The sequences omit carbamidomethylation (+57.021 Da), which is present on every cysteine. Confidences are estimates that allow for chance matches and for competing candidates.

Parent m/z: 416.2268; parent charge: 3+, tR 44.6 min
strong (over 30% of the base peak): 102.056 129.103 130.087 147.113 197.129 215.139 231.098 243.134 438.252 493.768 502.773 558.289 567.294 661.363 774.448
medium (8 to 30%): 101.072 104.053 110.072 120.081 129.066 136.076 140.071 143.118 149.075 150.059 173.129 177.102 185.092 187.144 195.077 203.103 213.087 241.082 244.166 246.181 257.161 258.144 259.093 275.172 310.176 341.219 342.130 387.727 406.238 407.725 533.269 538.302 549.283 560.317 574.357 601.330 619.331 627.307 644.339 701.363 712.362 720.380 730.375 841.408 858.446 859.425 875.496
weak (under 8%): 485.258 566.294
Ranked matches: {"LEETLTREQK": "99%"}
Modifications: none
Backbone bonds with an ion: 8 of 9
Species: Homo sapiens
Matched peaks:
immonium Q	101.072
immonium E	102.056
y1-H2O	129.103
y1-NH3	130.087
y1	147.113
int(ET-CO)	203.103
int(ET-H2O)	213.087
a2	215.139
int(ET)	231.098
int(EE-H2O)	241.082
b2	243.134
y2-H2O	257.161
y2-NH3	258.144
int(EE)	259.093
y2	275.172
y6++	387.727
y7++	438.252
y8-H2O++	493.768
y8++	502.773
y9-H2O++	558.289
y4	560.317
y9++	567.294
y5-NH3	644.339
y5	661.363
y6	774.448
y7	875.496

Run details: The sample was sourced from Homo sapiens. Sample details: material: colorectal tissue, microdissected cells (FFPE); clinical group: adenoma. Digestion of the proteins employed trypsin. Fragmentation type: HCD.